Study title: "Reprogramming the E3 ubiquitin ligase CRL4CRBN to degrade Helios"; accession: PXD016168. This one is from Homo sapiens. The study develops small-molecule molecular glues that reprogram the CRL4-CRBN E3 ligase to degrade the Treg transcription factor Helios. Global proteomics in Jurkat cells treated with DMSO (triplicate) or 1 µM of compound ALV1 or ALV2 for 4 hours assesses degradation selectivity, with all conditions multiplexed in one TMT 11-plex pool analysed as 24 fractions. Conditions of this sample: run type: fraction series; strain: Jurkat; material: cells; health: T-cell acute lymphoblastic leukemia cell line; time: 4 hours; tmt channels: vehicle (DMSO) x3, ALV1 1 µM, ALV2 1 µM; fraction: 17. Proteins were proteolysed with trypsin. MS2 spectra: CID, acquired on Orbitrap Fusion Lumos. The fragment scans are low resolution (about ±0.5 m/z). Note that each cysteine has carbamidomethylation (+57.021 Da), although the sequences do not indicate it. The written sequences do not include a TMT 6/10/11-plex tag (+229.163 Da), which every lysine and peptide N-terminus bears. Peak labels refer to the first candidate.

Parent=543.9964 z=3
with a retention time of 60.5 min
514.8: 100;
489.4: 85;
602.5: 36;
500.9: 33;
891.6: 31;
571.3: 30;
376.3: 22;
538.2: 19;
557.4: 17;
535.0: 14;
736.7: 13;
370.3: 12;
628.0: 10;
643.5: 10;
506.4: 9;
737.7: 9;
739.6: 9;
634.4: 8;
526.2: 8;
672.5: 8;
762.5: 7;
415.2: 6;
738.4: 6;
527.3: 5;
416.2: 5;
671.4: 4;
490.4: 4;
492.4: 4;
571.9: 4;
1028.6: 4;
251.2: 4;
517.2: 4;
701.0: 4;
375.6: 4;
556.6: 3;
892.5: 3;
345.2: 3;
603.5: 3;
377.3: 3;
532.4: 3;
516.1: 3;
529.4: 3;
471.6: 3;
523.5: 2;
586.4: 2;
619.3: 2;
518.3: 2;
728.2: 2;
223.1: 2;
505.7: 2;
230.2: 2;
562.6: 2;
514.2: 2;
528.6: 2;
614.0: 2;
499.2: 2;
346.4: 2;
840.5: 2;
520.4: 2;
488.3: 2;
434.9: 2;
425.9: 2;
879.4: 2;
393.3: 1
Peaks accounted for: [(376.3, "y1 +K"), (489.4, "y2 +I"), (602.5, "y3 +I"), (739.6, "y4 +H"), (370.3, "y4++"), (393.3, "b1 +Y"), (506.4, "b2 +L"), (634.4, "b3 +Q"), (762.5, "b4 +Q"), (891.6, "b5 +E"), (1028.6, "b6 +H"), (514.8, "b6++"), (571.3, "b7++ +I"), (628.0, "b8++ +I"), (538.2, "precursor-H2O+++"), (377.3, "y1 isotope"), (490.4, "y2 isotope"), (603.5, "y3 isotope"), (892.5, "b5 isotope")]
Best candidate: YLQQEHIIK, very high
Modifications: only the fixed ones; Mass error: +1.1 ppm; Intensity explained: 65%; Bonds covered: 8 of 8; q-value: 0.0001; Observed mass: 1628.967 Da; Residues the ladder does not order: none